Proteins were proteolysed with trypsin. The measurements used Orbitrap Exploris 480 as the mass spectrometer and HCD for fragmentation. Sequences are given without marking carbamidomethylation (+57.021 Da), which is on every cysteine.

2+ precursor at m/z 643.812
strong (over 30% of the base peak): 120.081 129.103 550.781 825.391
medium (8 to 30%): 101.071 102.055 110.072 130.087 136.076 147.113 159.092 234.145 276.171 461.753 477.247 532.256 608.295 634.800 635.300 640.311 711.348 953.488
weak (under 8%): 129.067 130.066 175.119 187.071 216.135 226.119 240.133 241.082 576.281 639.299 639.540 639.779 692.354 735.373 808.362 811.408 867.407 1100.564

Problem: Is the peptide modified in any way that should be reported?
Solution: Negative.

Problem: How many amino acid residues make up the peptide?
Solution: The peptide is 11 residues long.

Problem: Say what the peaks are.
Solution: 120.081: imm. F | 129.103: y1-H2O+ | 130.087: y1-NH3+ | 136.076: imm. Y | 147.113: y1+ | 159.092: imm. W | 187.071: b2+ | 216.135: y2-H2O+ | 234.145: y2+ | 276.171: int. FK | 477.247: y4+ | 550.781: y9++ | 576.281: b5+ | 608.295: y10++ | 635.300: precursor-NH3++ | 640.311: y5+ | 711.348: y6+ | 808.362: y7-NH3+ | 825.391: y7+ | 867.407: b8+ | 953.488: y8+ | 1100.564: y9+

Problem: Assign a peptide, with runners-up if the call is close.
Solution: ADFKNAYGWSK, probability 0.99

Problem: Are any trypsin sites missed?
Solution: missed=1; after K4.

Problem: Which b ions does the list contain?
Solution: b2, b5 and b8.

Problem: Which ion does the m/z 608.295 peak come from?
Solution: The identity of the m/z 608.295 peak is y10++: the last 10 residues (DFKNAYGWSK), charge 2+.